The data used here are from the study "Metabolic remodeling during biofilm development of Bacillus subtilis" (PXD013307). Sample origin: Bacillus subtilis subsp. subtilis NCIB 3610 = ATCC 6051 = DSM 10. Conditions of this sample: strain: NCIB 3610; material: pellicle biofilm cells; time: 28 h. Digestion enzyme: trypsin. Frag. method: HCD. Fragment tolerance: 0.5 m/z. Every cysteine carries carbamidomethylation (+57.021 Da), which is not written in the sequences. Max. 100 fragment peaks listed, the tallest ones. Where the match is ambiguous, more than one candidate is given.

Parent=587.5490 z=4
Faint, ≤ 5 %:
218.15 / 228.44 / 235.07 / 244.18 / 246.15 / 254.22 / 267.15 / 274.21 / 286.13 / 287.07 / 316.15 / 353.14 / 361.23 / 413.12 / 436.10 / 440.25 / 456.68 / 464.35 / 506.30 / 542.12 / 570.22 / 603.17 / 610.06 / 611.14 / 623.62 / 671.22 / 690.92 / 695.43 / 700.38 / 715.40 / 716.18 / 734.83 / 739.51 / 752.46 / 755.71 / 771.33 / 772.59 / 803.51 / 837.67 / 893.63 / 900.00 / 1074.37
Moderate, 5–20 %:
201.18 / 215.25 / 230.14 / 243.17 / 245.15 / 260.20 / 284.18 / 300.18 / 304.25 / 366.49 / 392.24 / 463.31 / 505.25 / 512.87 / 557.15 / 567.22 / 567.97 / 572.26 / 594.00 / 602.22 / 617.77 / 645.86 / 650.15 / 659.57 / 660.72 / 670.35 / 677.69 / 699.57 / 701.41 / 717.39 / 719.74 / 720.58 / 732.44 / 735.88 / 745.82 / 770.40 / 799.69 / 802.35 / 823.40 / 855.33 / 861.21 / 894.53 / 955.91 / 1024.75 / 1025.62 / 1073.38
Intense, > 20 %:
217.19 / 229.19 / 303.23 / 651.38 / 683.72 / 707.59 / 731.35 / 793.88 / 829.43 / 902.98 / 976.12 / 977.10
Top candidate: LDAPFFAFHDRDIAPEGSTLK, probability 0.99
PTMs: none
Chemical formula: C108H159N27O32
Bonds covered: 11 of 20
Protein: Xylose isomerase (xylA, P0CI80)
Location: 99-119
Assigned peaks: 201.18 -> a2+ | 229.19 -> b2+ | 243.17 -> y2-NH3+ | 260.20 -> y2+ | 300.18 -> b3+ | 361.23 -> y3+ | 366.49 -> y7++ | 505.25 -> y5+ | 506.30 -> y5+ 13C | 602.22 -> y16+++ | 651.38 -> y12++ or y17+++ | 659.57 -> b11++ | 683.72 -> y18+++ | 731.35 -> y7+ | 732.44 -> y7+ 13C | 793.88 -> y14++ | 802.35 -> y8+ | 976.12 -> y17++ | 1024.75 -> y18++